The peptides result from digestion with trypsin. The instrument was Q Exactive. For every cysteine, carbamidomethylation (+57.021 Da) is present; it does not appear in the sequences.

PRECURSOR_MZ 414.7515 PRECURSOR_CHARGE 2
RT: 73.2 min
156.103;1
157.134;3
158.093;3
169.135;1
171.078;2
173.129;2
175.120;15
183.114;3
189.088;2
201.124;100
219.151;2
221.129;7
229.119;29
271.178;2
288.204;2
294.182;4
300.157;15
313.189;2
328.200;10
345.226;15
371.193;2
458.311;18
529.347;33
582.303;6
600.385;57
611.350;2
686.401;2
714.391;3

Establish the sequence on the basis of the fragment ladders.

With a charge of 2+, the precursor at m/z 414.7515 amounts to 827.488 Da as a neutral molecule.

y ladder as read from the C-terminus, with water plus a proton (19.018) as the base:
y1 175.120: +156.102 = R
y2 288.204: +113.084 = L/I
y3 345.226: +57.022 = G
y4 458.311: +113.085 = L/I
y5 529.347: +71.036 = A
y6 600.385: +71.038 = A
End of the y ladder to MH+: 228.11 = perhaps D + L/I, or E + V, or M + P (order unknown)

b ions in order from the N-terminus, measured from a proton (1.007):
b2 229.119: +228.112 = perhaps D + L/I, or E + V, or M + P (order unknown)
b3 300.157: +71.038 = A
b4 371.193: +71.036 = A

From these steps alone: (228.112 Da)AALGLR. L stands for leucine or isoleucine, which have the same mass.

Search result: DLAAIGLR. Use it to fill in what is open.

The gap of 228.112 is DL, calculated 228.111.
Its calculated mass is 827.487 Da, and the precursor gives 827.488.

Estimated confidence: 0.99
Assigned peaks: 158.093 -> y1-NH3, 175.120 -> y1, 201.124 -> a2, 229.119 -> b2, 271.178 -> y2-NH3, 288.204 -> y2, 300.157 -> b3, 313.189 -> internal AAIG, 328.200 -> y3-NH3, 345.226 -> y3, 371.193 -> b4, 458.311 -> y4, 529.347 -> y5, 600.385 -> y6